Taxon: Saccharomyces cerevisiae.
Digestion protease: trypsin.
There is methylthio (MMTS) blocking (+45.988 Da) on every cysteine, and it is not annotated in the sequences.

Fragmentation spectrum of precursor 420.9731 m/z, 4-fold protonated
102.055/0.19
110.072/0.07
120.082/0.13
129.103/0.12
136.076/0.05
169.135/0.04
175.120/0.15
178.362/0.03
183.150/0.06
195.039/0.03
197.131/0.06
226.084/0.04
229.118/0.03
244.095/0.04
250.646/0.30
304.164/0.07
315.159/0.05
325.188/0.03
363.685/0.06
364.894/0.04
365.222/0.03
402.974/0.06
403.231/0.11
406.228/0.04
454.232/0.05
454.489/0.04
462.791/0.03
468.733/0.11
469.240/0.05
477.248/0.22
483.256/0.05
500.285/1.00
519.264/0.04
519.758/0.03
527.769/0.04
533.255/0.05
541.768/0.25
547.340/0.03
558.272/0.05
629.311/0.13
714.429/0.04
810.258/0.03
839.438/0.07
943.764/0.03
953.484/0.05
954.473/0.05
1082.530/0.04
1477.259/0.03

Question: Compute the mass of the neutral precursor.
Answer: 1679.863 Da, where the mass equals 4 times (m/z − 1.00728).

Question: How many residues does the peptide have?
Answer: The peptide is 14 residues long.

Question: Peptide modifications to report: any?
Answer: No, nothing to report.

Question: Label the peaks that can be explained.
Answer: 175.120 (y1), 304.164 (y2), 403.231 (y3), 500.285 (y4), 250.646 (y4++), 558.272 (b4), 629.311 (b5), 315.159 (b5++), 363.685 (b6++), 839.438 (b7), 953.484 (b8), 477.248 (b8++), 1082.530 (b9), 541.768 (b9++), 483.256 (y4-NH3), 468.733 (b8-NH3++), 533.255 (b9-NH3++), 169.135 (int. VP-CO), 197.131 (int. VP), 226.084 (int. NE-H2O), 229.118 (int. EV), 244.095 (int. NE), 325.188 (int. PLN), 454.232 (int. PLNE), 102.055 (imm E), 110.072 (imm H), 136.076 (imm Y)

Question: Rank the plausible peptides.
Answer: KYEHAPLNEVPVER
Estimated confidence: very strong